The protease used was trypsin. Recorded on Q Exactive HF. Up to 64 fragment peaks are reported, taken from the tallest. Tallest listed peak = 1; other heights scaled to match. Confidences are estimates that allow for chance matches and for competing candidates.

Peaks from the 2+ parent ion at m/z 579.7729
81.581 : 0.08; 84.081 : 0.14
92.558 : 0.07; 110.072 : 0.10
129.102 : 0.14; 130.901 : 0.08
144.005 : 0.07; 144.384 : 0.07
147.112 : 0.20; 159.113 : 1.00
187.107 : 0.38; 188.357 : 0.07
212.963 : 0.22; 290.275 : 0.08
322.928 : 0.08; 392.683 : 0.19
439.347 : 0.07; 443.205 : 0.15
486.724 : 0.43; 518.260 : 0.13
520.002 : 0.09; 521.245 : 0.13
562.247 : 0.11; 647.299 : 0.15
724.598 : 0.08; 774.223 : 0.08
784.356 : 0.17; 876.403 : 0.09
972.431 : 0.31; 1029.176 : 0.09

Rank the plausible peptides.
#1 SVSTHENQEK, 0.99

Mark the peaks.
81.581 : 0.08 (?); 84.081 : 0.14 (K-NH3 immonium)
92.558 : 0.07 (?); 110.072 : 0.10 (H immonium)
129.102 : 0.14 (y1-H2O); 130.901 : 0.08 (?)
144.005 : 0.07 (?); 144.384 : 0.07 (?)
147.112 : 0.20 (y1); 159.113 : 1.00 (a2)
187.107 : 0.38 (b2); 188.357 : 0.07 (?)
212.963 : 0.22 (?); 290.275 : 0.08 (?)
322.928 : 0.08 (?); 392.683 : 0.19 (y6^2+)
439.347 : 0.07 (?); 443.205 : 0.15 (y7^2+)
486.724 : 0.43 (y8^2+); 518.260 : 0.13 (y4)
520.002 : 0.09 (?); 521.245 : 0.13 (?)
562.247 : 0.11 (?); 647.299 : 0.15 (y5)
724.598 : 0.08 (?); 774.223 : 0.08 (?)
784.356 : 0.17 (y6); 876.403 : 0.09 (?)
972.431 : 0.31 (y8); 1029.176 : 0.09 (?)

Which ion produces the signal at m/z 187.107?
At m/z 187.107: b2, corresponding to the first 2 residues (SV), charge 1+.

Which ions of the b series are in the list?
b2.

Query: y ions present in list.
y1, y4, y5, y6, y7 and y8.

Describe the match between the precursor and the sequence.
The mass error is 0.0 ppm, as the calculated m/z is 579.7729.